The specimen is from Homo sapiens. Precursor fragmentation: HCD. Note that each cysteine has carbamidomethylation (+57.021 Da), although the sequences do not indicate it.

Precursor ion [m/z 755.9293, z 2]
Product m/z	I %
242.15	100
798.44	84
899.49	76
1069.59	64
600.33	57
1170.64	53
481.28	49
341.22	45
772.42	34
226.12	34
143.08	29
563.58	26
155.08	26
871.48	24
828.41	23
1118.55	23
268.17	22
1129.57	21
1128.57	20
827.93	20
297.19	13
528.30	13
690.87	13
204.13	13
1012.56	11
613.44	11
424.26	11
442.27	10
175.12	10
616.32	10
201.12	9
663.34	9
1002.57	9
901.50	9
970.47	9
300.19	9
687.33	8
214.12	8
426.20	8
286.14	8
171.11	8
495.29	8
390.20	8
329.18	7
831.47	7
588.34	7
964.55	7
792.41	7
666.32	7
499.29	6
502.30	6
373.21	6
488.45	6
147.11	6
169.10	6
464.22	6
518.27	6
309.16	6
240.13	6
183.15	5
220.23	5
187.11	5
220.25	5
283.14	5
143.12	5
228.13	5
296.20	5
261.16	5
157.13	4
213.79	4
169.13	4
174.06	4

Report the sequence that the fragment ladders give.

With a charge of 2+, the precursor at m/z 755.9293 amounts to 1509.844 Da as a neutral molecule.

Take water plus a proton (19.018) as the start and read the y series from the C-terminus:
y1 147.11: +128.09 = K
y2 204.13: +57.02 = G
y? 390.20: +186.07 = a gap that could be W, or A + D, or E + G
y? 600.33: +210.13 = a gap that could be L/I + P
y? 798.44: +198.11 = a gap that could be P + T
y? 899.49: +101.05 = T
y? 1012.56: +113.07 = L/I
y? 1069.59: +57.03 = G
y? 1170.64: +101.05 = T
Gap between the last y ion and the whole peptide (MH+): 340.21 = unidentified residues

b ladder as read from the N-terminus, with a proton (1.007) as the base:
b? 143.08: +142.07 = possibly A + A
b? 242.15: +99.07 = V
b? 341.22: +99.07 = V
b? 442.27: +101.05 = T
b? 499.29: +57.02 = G

Sequence with mass gaps: [142.07]VVTGLT[198.11][210.13][186.07]GK. Read L as L or I.

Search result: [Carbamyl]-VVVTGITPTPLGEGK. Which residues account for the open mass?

[Carbamyl]-V weighs 142.074, for the gap of 142.07.
PT weighs 198.100, for the gap of 198.11.
PL weighs 210.137, for the gap of 210.13.
GE weighs 186.064, for the gap of 186.07.
Peptide mass: 1509.840 Da (calculated).

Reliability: high, 99%
Fragment annotation: 143.08: b1; 143.12: internal-GI-CO; 147.11: y1; 171.11: internal-GI; 187.11: y2-NH3; 201.12: internal-VT; 204.13: y2; 242.15: b2; 268.17: internal-PLG; 300.19: internal-VVT; 341.22: b3; 373.21: internal-TGIT; 390.20: y4; 424.26: b4-H2O; 442.27: b4; 481.28: b5-H2O; 499.29: b5; 600.33: y6; 798.44: y8; 899.49: y9; 1012.56: y10; 1069.59: y11; 1170.64: y12